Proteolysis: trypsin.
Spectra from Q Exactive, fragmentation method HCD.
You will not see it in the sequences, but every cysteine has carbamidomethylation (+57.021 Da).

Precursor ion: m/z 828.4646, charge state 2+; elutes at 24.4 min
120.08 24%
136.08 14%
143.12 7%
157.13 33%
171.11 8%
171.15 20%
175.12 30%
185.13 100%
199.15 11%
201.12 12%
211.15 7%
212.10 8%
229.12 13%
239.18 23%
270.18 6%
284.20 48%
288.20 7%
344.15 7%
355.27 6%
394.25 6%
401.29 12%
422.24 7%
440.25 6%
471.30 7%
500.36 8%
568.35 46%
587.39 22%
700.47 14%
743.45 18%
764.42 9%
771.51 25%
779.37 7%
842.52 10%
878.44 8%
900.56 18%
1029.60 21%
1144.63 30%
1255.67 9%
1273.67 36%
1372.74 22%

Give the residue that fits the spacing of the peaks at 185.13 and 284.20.
Difference 99.07, in line with valine (V) (residue mass 99.07).

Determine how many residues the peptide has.
It has 15 residues.

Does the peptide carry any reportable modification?
No, none.

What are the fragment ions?
y1 +R 175.12
y2 +L 288.20
y3 +L 401.29
y4 +V 500.36
y5 +S 587.39
y6 +L 700.47
y7 +A 771.51
y8 +E 900.56
y9 +E 1029.60
y10 +D 1144.63
y11 +E 1273.67
y12 +V 1372.74
b2 +IA 185.13
b3 +V 284.20
a2 157.13
int. AV-CO 143.12
int. AV 171.11
int. VV-CO 171.15
int. VV 199.15
int. LS 201.12
int. VE 229.12
int. AVV 270.18
int. VED 344.15

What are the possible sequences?
IAVVEDEEALSVLLR
Match confidence: very strong, 99%

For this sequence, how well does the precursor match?
Theoretical m/z = 828.4644, thus error = +0.3 ppm.

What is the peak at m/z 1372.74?
m/z 1372.74: y12, the last 12 residues (VEDEEALSVLLR), charge 1+.

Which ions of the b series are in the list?
b2 and b3.